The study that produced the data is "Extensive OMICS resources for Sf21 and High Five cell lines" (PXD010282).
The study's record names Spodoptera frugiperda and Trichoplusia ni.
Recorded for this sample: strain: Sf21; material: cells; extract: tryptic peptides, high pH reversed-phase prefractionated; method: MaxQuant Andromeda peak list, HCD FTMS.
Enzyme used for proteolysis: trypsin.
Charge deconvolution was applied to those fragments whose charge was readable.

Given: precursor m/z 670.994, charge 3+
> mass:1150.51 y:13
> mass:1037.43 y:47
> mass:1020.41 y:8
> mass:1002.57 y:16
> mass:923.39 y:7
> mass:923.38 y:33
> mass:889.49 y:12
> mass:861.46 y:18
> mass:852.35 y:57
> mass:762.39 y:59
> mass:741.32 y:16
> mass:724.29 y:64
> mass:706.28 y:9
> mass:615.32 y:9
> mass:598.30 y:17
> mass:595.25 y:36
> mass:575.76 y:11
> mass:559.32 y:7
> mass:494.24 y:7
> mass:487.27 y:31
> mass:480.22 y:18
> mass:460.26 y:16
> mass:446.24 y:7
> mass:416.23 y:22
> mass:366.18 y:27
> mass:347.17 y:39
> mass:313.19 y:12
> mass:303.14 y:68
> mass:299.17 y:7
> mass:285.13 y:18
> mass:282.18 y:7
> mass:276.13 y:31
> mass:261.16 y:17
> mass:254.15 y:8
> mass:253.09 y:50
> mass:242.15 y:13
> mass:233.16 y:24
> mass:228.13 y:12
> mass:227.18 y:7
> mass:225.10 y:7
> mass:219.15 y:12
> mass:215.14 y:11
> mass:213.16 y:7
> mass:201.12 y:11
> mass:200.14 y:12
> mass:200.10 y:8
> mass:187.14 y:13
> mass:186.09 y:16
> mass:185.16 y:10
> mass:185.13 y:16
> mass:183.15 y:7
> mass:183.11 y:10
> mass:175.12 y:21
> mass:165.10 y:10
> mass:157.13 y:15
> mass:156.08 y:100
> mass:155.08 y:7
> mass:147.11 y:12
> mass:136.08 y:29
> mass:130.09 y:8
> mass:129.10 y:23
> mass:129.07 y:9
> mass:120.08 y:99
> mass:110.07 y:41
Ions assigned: 110.07 imm H; 120.08 imm F; 156.08 y1+; 157.13 internal AL-CO; 185.13 internal AL; 185.16 internal LV-CO; 186.09 internal AN; 200.10 internal QA; 200.14 internal LN-CO; 213.16 internal LV; 225.10 a2+; 228.13 internal LN; 233.16 internal LF-CO; 253.09 b2+; 261.16 internal LF; 276.13 internal FQ; 285.13 y2-H2O+; 299.17 internal ANL; 303.14 y2+; 313.19 internal QAL; 347.17 internal FQA; 366.18 b3+; 416.23 y3+; 446.24 internal VFQA; 460.26 internal FQAL; 480.22 b4+; 487.27 y4+; 575.76 b10++; 595.25 b5+; 598.30 y5-NH3+; 615.32 y5+; 706.28 b6-H2O+; 724.29 b6+; 762.39 y6+; 852.35 b7+; 861.46 y7+; 923.39 b8+; 1020.41 b9-NH3+; 1037.43 b9+; 1150.51 b10+
Ranked matches: {"DHLNDEQANLVFQALFH": 0.99}
Molecular formula: C90H131N25O28; Explained intensity: 78%; Neutral mass: 2009.960 Da; Specificity: one end was not made by the enzyme; Residues whose order the peaks leave open: D1-H2